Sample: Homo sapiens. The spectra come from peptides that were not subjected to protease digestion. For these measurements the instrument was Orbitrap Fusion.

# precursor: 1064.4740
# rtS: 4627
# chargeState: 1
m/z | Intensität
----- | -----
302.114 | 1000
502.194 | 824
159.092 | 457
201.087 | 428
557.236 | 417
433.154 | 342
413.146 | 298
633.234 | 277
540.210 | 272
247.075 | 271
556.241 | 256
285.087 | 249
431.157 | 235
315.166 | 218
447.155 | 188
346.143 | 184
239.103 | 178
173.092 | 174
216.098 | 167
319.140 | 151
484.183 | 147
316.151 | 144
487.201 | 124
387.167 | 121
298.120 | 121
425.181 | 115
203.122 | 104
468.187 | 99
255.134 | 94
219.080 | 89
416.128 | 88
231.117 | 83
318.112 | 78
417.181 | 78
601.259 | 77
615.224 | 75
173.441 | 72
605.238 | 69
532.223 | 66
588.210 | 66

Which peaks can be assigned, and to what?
{"b2": 201.087, "b3": 387.167, "b4": 502.194, "b5": 633.234, "y3-H2O": 315.166, "b4-H2O": 484.183, "b5-H2O": 615.224, "a2": 173.092, "a5": 605.238, "internal DMV": 346.143, "internal EWD-H2O": 413.146, "internal EWD": 431.157, "internal WDM": 433.154, "internal WDMV": 532.223, "immonium W": 159.092}

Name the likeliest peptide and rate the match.
- AEWDMVNTV (0.99)

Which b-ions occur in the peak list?
b2, b3, b4 and b5.

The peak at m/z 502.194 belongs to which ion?
m/z 502.194 is due to b4, that is, the first 4 residues (AEWD), charge 1+.

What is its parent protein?
TBC1 domain family member 15 (TBC1D15, Q8TC07), residues 96 to 104.